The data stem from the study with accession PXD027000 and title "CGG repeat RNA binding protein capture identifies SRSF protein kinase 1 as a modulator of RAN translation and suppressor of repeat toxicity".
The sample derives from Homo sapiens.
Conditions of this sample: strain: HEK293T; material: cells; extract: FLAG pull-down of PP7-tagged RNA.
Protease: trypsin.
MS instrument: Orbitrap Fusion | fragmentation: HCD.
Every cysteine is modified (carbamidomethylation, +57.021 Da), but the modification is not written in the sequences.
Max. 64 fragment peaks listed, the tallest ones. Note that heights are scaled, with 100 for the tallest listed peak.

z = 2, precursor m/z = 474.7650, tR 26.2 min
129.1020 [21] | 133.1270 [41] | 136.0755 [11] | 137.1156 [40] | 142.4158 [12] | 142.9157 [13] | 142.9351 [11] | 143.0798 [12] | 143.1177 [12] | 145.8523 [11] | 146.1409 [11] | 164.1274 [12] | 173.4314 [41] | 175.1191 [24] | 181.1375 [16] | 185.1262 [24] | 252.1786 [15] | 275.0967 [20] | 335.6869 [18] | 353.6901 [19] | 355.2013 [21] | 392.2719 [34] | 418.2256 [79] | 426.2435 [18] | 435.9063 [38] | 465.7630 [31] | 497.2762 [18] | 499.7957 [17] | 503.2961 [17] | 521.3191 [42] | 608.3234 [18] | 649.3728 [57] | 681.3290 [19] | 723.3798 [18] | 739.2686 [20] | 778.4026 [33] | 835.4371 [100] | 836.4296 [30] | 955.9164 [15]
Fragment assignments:
| m/z | ion |
|---|---|
| 185.1262 | y1 |
| 392.2719 | y3 |
| 521.3191 | y4 |
| 649.3728 | y5 |
| 778.4026 | y6 |
| 835.4371 | y7 |
| 418.2256 | y7²⁺ |
| 503.2961 | y4-H2O |
| 143.1177 | a2 |
| 465.7630 | precursor-H2O²⁺ |
Leading candidate: LGEQEAK[+8.0142]R[+10.0083] [very high]
PTMs: a heavy SILAC label on K7 and a heavy SILAC label on R8; Chemical formula: C26[13C]12H67N7[15N]6O14; Calculated monoisotopic mass: 947.5155 Da; Error: -0.1 ppm; Bond coverage: 6 of 7; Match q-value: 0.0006; From protein: Importin subunit alpha-5 (KPNA1, P52294)